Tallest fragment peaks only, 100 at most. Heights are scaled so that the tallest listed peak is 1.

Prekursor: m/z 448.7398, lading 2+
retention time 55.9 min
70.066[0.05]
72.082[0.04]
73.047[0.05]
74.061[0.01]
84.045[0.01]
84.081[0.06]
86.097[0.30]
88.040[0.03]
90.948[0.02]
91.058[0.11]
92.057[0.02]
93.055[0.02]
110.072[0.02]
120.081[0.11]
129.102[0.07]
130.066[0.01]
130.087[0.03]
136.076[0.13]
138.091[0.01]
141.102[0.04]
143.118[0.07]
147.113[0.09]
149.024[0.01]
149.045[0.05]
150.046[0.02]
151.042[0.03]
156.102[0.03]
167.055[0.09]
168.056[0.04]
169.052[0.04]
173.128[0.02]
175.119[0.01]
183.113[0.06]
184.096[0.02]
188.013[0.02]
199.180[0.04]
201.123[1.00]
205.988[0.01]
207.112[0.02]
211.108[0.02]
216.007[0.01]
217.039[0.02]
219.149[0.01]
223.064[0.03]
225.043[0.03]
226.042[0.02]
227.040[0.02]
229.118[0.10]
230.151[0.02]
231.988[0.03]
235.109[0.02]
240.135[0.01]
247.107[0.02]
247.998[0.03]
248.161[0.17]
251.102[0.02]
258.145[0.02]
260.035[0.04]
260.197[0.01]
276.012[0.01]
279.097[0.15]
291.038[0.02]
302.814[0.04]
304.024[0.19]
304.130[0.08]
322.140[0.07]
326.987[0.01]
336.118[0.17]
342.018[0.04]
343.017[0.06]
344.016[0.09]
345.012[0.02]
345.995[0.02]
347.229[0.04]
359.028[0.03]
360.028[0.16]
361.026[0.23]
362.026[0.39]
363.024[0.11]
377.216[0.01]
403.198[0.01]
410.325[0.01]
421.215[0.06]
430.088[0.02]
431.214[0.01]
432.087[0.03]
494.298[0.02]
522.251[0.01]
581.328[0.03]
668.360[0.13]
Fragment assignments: {"y1": 147.113, "y2": 248.161, "y3": 347.229, "y4": 494.298, "y5": 581.328, "y6": 668.360, "b2": 229.118, "y1-H2O": 129.102, "y1-NH3": 130.087, "y2-H2O": 230.151, "b2-H2O": 211.108, "a1": 88.040, "a2": 201.123, "SSF-H2O internal": 304.130, "SSF internal": 322.140, "V immonium": 72.082, "T immonium": 74.061, "K-NH3 immonium": 84.081, "L/I immonium": 86.097, "F immonium": 120.081}
Best hit: DLSSFVTK
Confidence in the match: confident
Alternatives: none found
Chemical formula: C40H65N9O14 | Bond coverage: 6 of 7 | Precursor neutral mass: 895.465 Da | Order not shown by the fragments: D1-L2

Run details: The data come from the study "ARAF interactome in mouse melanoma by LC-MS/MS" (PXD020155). The sample was obtained from Mus musculus. Sample conditions: strain: NRAS-mutated mouse melanoma cells; material: cultured melanoma cells; medium: HAM F-12 with 10% fetal bovine serum; extract: anti-ARAF immunoprecipitation, on-bead tryptic digest. Protease for the digest: trypsin. Fragment spectra were generated by HCD and measured on Q Exactive HF-X.